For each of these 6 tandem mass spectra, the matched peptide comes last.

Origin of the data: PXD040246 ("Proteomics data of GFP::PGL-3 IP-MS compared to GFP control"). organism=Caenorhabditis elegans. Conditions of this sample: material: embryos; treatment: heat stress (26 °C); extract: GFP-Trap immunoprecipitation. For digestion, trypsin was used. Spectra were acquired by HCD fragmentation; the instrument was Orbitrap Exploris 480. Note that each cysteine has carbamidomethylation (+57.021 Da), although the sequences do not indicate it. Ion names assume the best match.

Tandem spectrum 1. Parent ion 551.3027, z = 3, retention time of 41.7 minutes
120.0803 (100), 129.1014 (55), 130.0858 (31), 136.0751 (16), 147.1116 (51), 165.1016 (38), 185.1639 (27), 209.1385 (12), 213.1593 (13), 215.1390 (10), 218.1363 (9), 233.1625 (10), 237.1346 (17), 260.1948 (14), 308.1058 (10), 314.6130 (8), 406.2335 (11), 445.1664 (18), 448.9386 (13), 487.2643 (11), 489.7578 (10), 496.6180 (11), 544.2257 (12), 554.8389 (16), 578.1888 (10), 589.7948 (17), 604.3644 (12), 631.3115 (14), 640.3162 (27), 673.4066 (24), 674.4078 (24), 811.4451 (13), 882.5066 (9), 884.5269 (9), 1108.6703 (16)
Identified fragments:
* 147.11 = y1
* 260.19 = y2
* 674.41 = y6
* 406.23 = y7^2+
* 882.51 = y8
* 1108.67 = y10
* 554.84 = y10^2+
* 604.36 = y11^2+
* 448.94 = y12^3+
* 308.11 = b2
* 445.17 = b3
* 544.23 = b4
* 489.76 = b8^2+
* 589.79 = b10^2+
* 640.32 = b11^2+
* 129.10 = y1-18
* 130.09 = y1-17
* 631.31 = b11-18^2+
* 185.16 = internal VL-28
* 209.14 = internal HV-28
* 213.16 = internal VL
* 215.14 = internal TL
* 237.13 = internal HV
* 120.08 = Imm-F
Leading candidate: FCHVLLAHAETLLK [confident, 99%]
Matched intensity: 77%
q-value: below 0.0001
Neutral mass: 1650.886 Da

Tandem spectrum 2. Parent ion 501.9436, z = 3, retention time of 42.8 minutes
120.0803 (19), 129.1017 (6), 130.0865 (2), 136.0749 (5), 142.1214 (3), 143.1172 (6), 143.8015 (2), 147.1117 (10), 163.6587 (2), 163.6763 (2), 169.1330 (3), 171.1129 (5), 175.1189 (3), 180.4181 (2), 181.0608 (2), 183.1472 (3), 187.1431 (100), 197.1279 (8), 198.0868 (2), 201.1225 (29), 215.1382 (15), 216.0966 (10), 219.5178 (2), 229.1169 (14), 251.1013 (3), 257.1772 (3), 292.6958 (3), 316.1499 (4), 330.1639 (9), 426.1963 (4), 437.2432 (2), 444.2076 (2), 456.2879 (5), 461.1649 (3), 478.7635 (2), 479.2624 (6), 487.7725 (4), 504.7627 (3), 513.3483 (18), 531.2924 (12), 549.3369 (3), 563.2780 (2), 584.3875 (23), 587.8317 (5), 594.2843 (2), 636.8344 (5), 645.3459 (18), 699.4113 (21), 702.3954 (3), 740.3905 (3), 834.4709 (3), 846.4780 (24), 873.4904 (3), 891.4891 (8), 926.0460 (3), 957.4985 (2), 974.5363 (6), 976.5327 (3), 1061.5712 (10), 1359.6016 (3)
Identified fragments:
* 147.11 = y1
* 513.35 = y4
* 257.18 = y4^2+
* 584.39 = y5
* 292.70 = y5^2+
* 699.41 = y6
* 846.48 = y7
* 974.54 = y8
* 487.77 = y8^2+
* 1061.57 = y9
* 531.29 = y9^2+
* 587.83 = y10^2+
* 645.35 = y11^2+
* 215.14 = b2
* 330.16 = b3
* 129.10 = y1-18
* 130.09 = y1-17
* 478.76 = y8-18^2+
* 479.26 = y8-17^2+
* 636.83 = y11-17^2+
* 197.13 = b2-18
* 187.14 = a2
* 198.09 = internal SQ-18
* 201.12 = internal LS
* 216.10 = internal SQ
* 229.12 = internal LD
* 316.15 = internal DLS
* 444.21 = internal DLSQ
* 120.08 = Imm-F
Leading candidate: TLDLSQFDAPIRK [confident, 99%]
Matched intensity: 80%
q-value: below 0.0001
Neutral mass: 1502.809 Da

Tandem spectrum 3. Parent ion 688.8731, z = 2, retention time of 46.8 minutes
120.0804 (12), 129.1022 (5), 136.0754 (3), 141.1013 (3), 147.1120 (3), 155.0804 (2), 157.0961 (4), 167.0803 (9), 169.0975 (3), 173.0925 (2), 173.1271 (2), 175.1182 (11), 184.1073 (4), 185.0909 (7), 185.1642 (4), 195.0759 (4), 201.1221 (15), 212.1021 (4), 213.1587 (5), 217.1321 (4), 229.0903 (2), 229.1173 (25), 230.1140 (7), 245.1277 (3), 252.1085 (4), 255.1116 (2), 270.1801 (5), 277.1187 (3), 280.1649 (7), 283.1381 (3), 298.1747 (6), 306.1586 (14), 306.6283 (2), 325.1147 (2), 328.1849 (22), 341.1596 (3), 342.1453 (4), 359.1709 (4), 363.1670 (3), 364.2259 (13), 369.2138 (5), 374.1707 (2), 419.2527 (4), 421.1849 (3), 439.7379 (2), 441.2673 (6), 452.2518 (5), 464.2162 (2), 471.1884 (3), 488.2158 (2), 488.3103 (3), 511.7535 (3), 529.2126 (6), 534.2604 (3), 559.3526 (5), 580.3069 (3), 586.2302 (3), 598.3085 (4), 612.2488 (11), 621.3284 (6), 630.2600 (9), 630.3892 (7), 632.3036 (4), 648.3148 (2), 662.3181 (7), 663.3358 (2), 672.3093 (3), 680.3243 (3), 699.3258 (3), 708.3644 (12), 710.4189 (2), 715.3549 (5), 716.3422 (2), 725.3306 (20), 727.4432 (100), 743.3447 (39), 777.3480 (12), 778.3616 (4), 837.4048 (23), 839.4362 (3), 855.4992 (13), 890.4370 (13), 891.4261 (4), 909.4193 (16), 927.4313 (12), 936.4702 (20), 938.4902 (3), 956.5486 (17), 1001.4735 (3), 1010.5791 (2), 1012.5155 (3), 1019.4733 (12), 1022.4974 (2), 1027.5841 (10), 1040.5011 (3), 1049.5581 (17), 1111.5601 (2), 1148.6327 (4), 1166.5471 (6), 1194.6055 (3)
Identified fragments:
* 175.12 = y1
* 621.33 = y5
* 708.36 = y6
* 837.40 = y7
* 936.47 = y8
* 1049.56 = y9
* 1148.63 = y10
* 229.12 = b2
* 328.18 = b3
* 441.27 = b4
* 201.12 = a2
* 136.08 = Imm-Y
Leading candidate: DLVLVESPYSVR [confident, 99%]
Matched intensity: 22%
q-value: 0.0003
Neutral mass: 1375.732 Da

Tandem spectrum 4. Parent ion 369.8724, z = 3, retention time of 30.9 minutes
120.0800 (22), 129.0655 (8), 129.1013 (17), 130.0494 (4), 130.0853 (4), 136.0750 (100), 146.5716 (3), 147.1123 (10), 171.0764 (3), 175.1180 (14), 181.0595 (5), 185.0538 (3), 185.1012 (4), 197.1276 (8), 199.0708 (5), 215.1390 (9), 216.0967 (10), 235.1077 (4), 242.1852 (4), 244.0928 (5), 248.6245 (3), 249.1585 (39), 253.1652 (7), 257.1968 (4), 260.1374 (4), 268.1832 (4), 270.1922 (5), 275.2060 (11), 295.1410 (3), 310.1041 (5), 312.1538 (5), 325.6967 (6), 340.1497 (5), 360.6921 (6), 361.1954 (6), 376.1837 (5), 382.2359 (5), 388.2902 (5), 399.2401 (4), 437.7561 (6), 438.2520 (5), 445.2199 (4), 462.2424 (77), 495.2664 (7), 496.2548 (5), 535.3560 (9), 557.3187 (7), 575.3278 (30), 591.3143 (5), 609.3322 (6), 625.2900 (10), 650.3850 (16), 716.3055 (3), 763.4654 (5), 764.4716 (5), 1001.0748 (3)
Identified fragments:
* 147.11 = y1
* 275.21 = y2
* 388.29 = y3
* 535.36 = y4
* 268.18 = y4^2+
* 650.39 = y5
* 325.70 = y5^2+
* 763.47 = y6
* 382.24 = y6^2+
* 216.10 = b2
* 129.10 = y1-18
* 130.09 = y1-17
* 257.20 = y2-18
* 437.76 = y7-18^2+
* 438.25 = y7-17^2+
* 495.27 = y8-17^2+
* 199.07 = b2-17
* 376.18 = internal IDF
* 120.08 = Imm-F
Leading candidate: TNEIDFLKK [confident, 99%]
Matched intensity: 27%
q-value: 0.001
Neutral mass: 1106.595 Da

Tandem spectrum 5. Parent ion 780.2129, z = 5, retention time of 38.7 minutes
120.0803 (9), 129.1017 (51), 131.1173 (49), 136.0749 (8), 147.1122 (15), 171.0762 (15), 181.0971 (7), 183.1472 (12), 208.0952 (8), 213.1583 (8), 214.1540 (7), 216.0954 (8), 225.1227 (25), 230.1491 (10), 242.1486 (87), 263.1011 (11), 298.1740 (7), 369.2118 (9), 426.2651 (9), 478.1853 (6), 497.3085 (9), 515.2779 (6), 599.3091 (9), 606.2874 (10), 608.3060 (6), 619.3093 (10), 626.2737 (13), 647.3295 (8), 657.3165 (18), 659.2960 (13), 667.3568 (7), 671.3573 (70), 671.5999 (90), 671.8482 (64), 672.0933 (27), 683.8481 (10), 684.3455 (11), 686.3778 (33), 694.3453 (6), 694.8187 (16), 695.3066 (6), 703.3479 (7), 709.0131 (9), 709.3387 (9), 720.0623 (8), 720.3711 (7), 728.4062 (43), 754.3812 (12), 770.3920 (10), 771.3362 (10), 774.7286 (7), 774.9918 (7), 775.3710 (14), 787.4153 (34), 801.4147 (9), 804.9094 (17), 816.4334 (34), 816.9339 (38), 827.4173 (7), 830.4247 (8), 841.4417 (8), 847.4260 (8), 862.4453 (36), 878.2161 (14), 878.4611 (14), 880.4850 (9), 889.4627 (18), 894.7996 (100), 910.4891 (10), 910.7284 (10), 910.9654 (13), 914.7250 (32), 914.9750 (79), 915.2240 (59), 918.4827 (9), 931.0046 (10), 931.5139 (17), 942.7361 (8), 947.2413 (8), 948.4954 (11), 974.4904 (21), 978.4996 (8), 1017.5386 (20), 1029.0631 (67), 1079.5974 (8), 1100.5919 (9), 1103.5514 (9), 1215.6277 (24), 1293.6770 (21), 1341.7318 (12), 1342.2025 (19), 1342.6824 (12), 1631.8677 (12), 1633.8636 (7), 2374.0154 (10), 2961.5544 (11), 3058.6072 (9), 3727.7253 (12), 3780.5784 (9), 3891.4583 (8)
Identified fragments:
* 147.11 = y1
* 787.42 = y7
* 1100.59 = y10
* 1631.87 = y15
* 816.43 = y15^2+
* 880.49 = y16^2+
* 931.00 = y17^2+
* 1029.06 = y19^2+
* 686.38 = y19^3+
* 1079.60 = y20^2+
* 720.06 = y20^3+
* 862.45 = y24^3+
* 894.80 = y25^3+
* 918.48 = y26^3+
* 1017.54 = y29^3+
* 242.15 = b2
* 847.43 = b7
* 1215.63 = b11
* 129.10 = y1-18
* 770.39 = y7-17
* 225.12 = b2-17
* 599.31 = b11-18^2+
* 214.15 = a2
* 298.17 = internal PIS
* 369.21 = internal PISA
* 626.27 = internal PPSDQT
* 120.08 = Imm-F
* 816.93 = y15^2+ iso1
* 931.51 = y17^2+ iso1
Leading candidate: LQFDSQKPISAPPSDQTPVTKPSTVFGQKPEAETLK [fairly confident, 90%]
Matched intensity: 38%
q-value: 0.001
Neutral mass: 3896.028 Da

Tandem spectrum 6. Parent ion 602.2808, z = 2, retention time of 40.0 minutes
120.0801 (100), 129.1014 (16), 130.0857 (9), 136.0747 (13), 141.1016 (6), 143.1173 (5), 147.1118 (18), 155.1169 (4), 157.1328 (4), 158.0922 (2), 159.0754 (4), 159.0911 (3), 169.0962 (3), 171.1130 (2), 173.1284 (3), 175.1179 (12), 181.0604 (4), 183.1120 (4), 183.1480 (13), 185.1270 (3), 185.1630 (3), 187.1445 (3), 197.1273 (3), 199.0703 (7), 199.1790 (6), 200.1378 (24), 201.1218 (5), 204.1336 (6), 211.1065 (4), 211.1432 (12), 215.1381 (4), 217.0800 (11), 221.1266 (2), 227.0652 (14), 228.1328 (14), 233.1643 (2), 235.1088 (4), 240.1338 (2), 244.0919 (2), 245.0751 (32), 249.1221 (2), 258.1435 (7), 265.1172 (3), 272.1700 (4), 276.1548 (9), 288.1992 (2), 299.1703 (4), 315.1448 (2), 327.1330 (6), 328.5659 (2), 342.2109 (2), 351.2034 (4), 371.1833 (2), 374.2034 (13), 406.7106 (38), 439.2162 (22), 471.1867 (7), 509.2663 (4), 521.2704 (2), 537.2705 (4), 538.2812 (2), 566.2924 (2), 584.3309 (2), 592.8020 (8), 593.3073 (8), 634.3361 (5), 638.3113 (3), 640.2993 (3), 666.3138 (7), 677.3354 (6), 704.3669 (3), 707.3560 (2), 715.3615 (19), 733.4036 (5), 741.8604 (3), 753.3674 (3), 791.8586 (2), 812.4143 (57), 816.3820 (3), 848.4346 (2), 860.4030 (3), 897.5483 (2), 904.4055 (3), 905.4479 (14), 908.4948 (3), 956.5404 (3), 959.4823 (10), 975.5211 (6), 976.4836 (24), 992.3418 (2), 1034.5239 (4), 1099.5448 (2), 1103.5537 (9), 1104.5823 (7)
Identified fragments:
* 147.11 = y1
* 276.15 = y2
* 439.22 = y3
* 715.36 = y5
* 812.41 = y6
* 406.71 = y6^2+
* 959.48 = y7
* 245.08 = b2
* 129.10 = y1-18
* 130.09 = y1-17
* 258.14 = y2-18
* 227.07 = b2-18
* 471.19 = b4-18
* 217.08 = a2
* 183.15 = internal PL-28
* 211.14 = internal PL
* 327.13 = internal YY
* 374.20 = internal PLY
* 521.27 = internal FPLY
* 537.27 = internal PLYY
* 666.31 = internal PLYYE
* 120.08 = Imm-F
* 136.07 = Imm-Y
Leading candidate: EDFPLYYEK [confident, 99%]
Matched intensity: 57%
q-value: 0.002
Neutral mass: 1202.547 Da